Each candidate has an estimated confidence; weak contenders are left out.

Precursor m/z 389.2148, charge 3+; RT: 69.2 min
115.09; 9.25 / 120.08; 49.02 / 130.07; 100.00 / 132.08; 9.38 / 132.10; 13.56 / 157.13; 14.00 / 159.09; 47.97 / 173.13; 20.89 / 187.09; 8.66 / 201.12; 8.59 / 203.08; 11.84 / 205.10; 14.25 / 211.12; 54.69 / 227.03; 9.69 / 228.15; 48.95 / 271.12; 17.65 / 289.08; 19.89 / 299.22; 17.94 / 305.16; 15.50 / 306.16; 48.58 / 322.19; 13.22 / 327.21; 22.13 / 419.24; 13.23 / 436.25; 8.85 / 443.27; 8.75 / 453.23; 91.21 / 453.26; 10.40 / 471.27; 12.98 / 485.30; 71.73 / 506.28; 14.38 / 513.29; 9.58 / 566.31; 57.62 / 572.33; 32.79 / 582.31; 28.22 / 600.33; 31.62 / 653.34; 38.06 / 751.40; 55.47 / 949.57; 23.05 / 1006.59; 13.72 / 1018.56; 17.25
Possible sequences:
- ARVWSLMRF	secure
PTMs: none
Calculated monoisotopic mass: 1164.6226 Da
Error: -0.0 ppm
Share of listed intensity explained: 59%
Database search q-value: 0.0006
Source protein: MICOS complex subunit MIC13 (MICOS13, Q5XKP0)
Ion assignments:
453.23  y3
485.30  a4
566.31  y4
211.12  b2-NH3
120.08  immonium F
228.15  b2
159.09  immonium W
653.34  y5
572.33  a5
600.33  b5
582.31  b5-H2O
327.21  b3
173.13  internal-SL-CO
299.22  a3
305.16  y2-NH3
322.19  y2
513.29  b4
201.12  internal-SL

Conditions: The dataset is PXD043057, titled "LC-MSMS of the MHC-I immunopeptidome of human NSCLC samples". The sample comes from Homo sapiens. Experimental condition: material: lung tumor tissue; clinical group: non-small cell lung carcinoma; extract: MHC class I immunoprecipitation (W6/32), eluted peptides. The peptides were measured without protease digestion. Instrument = orbitrap.